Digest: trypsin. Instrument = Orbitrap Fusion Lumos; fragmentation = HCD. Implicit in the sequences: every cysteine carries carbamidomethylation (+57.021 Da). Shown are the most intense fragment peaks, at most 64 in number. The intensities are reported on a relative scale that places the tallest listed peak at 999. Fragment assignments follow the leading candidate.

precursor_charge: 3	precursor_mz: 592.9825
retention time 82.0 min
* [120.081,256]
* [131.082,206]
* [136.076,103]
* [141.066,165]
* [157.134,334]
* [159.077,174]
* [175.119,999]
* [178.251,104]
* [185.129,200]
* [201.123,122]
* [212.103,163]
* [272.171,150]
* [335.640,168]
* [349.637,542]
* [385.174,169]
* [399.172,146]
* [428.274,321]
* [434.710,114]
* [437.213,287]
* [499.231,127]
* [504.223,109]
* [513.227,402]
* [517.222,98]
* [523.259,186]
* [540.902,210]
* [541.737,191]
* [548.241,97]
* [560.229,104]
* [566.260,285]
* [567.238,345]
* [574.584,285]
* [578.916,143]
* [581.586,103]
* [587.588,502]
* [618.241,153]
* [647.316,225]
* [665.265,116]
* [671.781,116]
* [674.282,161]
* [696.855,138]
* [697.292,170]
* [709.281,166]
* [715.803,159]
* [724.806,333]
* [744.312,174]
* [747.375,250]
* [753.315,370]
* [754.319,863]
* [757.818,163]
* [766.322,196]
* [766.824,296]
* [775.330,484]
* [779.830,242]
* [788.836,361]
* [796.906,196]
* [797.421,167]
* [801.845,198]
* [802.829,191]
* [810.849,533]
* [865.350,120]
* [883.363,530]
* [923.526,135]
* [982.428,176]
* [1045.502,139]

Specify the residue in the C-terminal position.
The residue is arginine (R).

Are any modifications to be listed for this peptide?
No, nothing to report.

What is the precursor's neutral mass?
1775.926 Da, found by subtracting 1.00728 from the m/z and multiplying the difference by 3.

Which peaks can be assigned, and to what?
ion	m/z
y1	175.119
y3	428.274
y8	1045.502
y8(2+)	523.259
y10(2+)	647.316
y11(2+)	696.855
y12(2+)	747.375
y13(2+)	796.906
b2	185.129
a2	157.134
int(PFEED)	618.241
Imm-F	120.081

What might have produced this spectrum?
AIVTVTFPFEEDPRR
ID confidence: 0.99